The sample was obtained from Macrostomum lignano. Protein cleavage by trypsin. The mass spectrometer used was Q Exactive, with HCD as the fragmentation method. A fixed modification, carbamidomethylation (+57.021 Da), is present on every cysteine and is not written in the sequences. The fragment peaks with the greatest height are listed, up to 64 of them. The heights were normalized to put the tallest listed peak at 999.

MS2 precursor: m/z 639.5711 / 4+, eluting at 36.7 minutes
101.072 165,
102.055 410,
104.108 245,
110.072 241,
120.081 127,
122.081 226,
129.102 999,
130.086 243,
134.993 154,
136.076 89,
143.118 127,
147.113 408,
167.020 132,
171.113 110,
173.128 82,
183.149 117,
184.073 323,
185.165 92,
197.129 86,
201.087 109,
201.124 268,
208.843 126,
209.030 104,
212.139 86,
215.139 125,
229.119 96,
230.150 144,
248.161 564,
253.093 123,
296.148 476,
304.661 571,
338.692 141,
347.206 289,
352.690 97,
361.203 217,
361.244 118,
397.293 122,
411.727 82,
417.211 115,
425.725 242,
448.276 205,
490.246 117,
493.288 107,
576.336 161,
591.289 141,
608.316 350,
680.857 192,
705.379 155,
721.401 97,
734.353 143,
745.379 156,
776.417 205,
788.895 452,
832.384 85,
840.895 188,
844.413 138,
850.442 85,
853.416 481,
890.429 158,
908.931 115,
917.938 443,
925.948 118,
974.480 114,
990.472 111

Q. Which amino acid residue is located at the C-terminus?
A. Lysine [K].

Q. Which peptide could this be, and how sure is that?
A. KVQHDLEESEERAEVAEQSLTK - 0.99

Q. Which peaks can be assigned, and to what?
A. 147.113 y1, 248.161 y2, 361.244 y3, 448.276 y4, 576.336 y5, 705.379 y6, 776.417 y7, 680.857 y12^2, 745.379 y13^2, 788.895 y14^2, 853.416 y15^2, 917.938 y16^2, 974.480 y17^2, 493.288 b4, 608.316 b5, 304.661 b5^2, 721.401 b6, 361.203 b6^2, 850.442 b7, 425.725 b7^2, 490.246 b8^2, 840.895 b14^2, 890.429 b15^2, 925.948 b16^2, 990.472 b17^2, 129.102 y1-H2O, 130.086 y1-NH3, 230.150 y2-H2O, 844.413 y15-H2O^2, 908.931 y16-H2O^2, 591.289 b5-NH3, 296.148 b5-NH3^2, 352.690 b6-NH3^2, 417.211 b7-NH3^2, 832.384 b14-NH3^2, 143.118 VA-CO internal, 171.113 VA internal, 173.128 SL-CO internal, 197.129 LT-H2O internal, 201.087 AE internal, 201.124 SL internal, 215.139 LT internal, 229.119 DL internal, 253.093 HD internal, 101.072 imm Q, 102.055 imm E, 110.072 imm H

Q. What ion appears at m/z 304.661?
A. The peak at m/z 304.661 comes from b5^2, that is, the first 5 residues (KVQHD), charge 2+.

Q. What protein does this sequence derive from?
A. Myosin heavy chain (BOX15_Mlig030327g1, A0A267EE99), residues 1895 to 1916; number of other genes with the same peptide: 4.

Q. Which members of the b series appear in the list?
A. b4, b5, b6, b7, b8, b14, b15, b16 and b17.